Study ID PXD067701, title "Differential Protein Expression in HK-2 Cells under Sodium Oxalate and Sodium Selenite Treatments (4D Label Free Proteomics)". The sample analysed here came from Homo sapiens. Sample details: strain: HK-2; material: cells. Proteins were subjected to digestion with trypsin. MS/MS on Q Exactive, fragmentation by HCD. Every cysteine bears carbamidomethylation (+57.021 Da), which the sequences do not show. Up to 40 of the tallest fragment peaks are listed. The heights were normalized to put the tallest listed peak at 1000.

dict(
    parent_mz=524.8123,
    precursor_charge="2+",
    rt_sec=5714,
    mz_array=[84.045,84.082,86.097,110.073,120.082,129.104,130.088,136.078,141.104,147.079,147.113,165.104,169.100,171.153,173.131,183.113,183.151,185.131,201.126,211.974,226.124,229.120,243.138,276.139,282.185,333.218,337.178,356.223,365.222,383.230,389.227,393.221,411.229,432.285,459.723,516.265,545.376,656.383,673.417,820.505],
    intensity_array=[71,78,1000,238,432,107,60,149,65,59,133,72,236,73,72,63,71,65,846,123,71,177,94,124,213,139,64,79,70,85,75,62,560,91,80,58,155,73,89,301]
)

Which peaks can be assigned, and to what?
147.113 = y1, 333.218 = y3, 432.285 = y4, 545.376 = y5, 673.417 = y6, 820.505 = y7, 229.120 = b2, 129.104 = y1-H2O, 130.088 = y1-NH3, 201.126 = a2, 276.139 = FQ internal, 84.045 = immonium Q-NH3, 84.082 = immonium K-NH3, 86.097 = immonium L/I, 120.082 = immonium F

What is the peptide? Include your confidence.
DIFQLVSVK
Confidence: 99%

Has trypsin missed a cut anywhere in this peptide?
None present.

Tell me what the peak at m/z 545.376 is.
The peak at m/z 545.376 is assigned to y5, which represents the last 5 residues (LVSVK), charge 1+.

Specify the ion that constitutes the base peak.
Identity of m/z 86.097: immonium L/I - the immonium ion of leucine or isoleucine.

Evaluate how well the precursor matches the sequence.
The m/z calculates to 524.8055, so the error is +13.0 ppm.